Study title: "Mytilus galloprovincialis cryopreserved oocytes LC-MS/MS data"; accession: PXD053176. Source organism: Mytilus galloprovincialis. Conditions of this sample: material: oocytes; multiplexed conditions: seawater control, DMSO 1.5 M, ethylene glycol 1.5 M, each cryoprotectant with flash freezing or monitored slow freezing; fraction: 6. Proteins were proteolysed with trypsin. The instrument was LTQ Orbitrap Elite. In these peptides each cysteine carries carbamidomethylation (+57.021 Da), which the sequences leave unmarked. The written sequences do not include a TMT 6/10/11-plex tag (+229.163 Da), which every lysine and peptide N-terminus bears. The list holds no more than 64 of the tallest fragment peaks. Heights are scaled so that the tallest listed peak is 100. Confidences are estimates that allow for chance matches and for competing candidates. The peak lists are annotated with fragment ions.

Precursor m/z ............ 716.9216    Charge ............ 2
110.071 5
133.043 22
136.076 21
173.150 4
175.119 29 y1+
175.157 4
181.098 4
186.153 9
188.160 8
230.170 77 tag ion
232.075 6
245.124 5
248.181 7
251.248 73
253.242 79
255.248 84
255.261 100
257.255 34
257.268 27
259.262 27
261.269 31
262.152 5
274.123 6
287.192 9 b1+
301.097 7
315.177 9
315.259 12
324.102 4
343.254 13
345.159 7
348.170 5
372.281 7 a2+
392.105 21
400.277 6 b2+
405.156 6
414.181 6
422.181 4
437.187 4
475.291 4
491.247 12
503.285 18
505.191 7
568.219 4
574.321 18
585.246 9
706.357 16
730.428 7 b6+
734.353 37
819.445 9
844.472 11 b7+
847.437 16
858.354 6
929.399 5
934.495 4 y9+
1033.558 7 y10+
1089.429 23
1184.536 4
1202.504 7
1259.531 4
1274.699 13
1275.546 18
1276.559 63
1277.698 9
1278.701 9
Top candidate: GIVSSGNLSTLR
Reliability: 90%
Other contenders: none
Elemental formula: C58[13C]4H110N17[15N]O20
Precursor error: +2.7 ppm
Bond coverage: 6 of 11
Protein: non-specific serine/threonine protein kinase (MGAL_10B030722, A0A8B6GUF9)
Position in protein: 1330-1341
Protein's organism: Mytilus galloprovincialis
Precursor neutral mass: 1431.829 Da